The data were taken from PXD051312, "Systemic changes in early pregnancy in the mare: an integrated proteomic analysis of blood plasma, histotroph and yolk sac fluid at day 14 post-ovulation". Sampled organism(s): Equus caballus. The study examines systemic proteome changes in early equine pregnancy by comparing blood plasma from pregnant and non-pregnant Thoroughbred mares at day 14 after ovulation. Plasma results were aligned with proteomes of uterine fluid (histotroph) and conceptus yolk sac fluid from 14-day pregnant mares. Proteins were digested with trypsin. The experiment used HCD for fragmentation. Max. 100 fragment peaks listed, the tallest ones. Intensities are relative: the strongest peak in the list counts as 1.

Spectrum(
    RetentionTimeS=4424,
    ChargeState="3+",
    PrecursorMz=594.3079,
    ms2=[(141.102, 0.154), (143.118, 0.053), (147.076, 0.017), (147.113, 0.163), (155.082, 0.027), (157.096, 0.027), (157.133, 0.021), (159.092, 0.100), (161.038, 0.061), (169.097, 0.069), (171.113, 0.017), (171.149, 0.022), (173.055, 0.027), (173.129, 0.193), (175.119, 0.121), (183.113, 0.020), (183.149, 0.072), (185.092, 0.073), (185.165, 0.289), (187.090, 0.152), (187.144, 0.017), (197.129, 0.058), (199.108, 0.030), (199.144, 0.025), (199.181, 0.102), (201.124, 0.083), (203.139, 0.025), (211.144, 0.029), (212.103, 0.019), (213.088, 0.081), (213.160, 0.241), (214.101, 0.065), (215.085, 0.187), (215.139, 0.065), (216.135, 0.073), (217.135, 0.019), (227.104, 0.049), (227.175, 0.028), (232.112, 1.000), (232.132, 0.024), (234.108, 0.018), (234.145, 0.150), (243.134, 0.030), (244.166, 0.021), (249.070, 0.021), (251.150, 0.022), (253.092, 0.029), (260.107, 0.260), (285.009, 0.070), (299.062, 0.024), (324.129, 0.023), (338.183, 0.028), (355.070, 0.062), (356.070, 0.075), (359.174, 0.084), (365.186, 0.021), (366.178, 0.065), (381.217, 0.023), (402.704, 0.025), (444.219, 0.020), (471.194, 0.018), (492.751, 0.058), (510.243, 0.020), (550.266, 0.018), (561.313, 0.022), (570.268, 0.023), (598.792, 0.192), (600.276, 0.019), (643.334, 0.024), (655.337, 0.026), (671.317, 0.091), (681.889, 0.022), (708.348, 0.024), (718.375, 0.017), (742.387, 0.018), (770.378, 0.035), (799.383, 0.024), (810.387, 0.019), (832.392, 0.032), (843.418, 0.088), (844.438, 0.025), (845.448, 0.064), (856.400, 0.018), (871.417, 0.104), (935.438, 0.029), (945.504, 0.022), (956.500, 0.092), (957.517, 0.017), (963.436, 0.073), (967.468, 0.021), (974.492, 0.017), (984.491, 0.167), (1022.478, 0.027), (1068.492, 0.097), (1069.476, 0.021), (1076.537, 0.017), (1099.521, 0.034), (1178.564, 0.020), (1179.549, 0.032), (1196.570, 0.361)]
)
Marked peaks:
y1: 147.113
y2: 234.145
y3: 365.186
y8: 984.491
y8(2+): 492.751
y9: 1099.521
y9(2+): 550.266
y10: 1196.570
y10(2+): 598.792
y11(2+): 655.337
b2: 260.107
b3: 359.174
y2-H2O: 216.135
y4-H2O: 510.243
y8-NH3: 967.468
y10-H2O: 1178.564
y10-NH3: 1179.549
b10-H2O(2+): 561.313
a2: 232.112
Candidate peptides:
  C(+57.02)VVILPDSVRNYMSK (prob. 99%)
Molecular formula: C77H129N21O23S2
Theoretical neutral mass: 1779.9012 Da
Mass error: +0.4 ppm
Matched intensity: 39%
Cleavages seen: 9 of 14
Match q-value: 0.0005
Measured neutral mass: 1779.902 Da
Order not fixed by the main ion series: C1-V2, S8-Y12